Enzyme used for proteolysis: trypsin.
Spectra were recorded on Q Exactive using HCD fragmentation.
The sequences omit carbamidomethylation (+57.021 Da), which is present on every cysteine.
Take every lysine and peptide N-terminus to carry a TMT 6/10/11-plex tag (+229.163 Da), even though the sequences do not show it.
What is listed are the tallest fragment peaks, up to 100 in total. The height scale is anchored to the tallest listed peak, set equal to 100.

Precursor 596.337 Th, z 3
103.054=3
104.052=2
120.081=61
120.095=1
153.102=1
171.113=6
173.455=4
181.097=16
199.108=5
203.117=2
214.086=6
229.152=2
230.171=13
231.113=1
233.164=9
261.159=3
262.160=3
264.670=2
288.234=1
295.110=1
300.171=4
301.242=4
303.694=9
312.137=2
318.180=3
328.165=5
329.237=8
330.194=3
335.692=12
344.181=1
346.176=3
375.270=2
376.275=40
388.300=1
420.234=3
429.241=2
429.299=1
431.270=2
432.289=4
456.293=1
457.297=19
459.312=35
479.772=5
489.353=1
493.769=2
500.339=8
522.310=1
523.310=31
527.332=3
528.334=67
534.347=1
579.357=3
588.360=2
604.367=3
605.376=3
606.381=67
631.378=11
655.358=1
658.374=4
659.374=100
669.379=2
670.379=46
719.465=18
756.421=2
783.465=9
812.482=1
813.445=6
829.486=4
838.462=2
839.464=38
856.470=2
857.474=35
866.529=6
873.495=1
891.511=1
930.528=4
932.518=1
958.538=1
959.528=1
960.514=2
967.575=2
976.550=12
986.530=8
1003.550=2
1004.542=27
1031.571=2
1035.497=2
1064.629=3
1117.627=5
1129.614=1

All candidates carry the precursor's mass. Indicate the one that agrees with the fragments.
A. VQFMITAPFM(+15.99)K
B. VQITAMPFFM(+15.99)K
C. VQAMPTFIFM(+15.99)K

C; VQAMPTFIFM(+15.99)K.

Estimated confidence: 99%
Assignments: 104.052 [immonium M], 120.081 [immonium F], 171.113 [int. PT-CO], 181.097 [int. PT-H2O], 199.108 [int. PT], 230.171 [cleaved tag], 233.164 [int. FI-CO], 261.159 [int. FI], 262.160 [y2²⁺], 295.110 [int. FM(+15.99)], 301.242 [a1], 303.694 [y3-CH4SO²⁺], 328.165 [int. PTF-H2O], 329.237 [b1], 335.692 [y3²⁺], 346.176 [int. PTF], 376.275 [y1], 429.299 [a2], 457.297 [b2], 459.312 [y2-CH4SO], 500.339 [a3], 523.310 [y2], 528.334 [b3], 606.381 [y3-CH4SO], 631.378 [a4], 659.374 [b4], 670.379 [y3], 719.465 [y4-CH4SO], 756.421 [b5], 783.465 [y4], 839.464 [b6-H2O], 857.474 [b6], 866.529 [y5-CH4SO], 930.528 [y5], 967.575 [y6-CH4SO], 976.550 [a7], 986.530 [b7-H2O], 1004.542 [b7], 1031.571 [y6], 1064.629 [y7-CH4SO], 1117.627 [b8]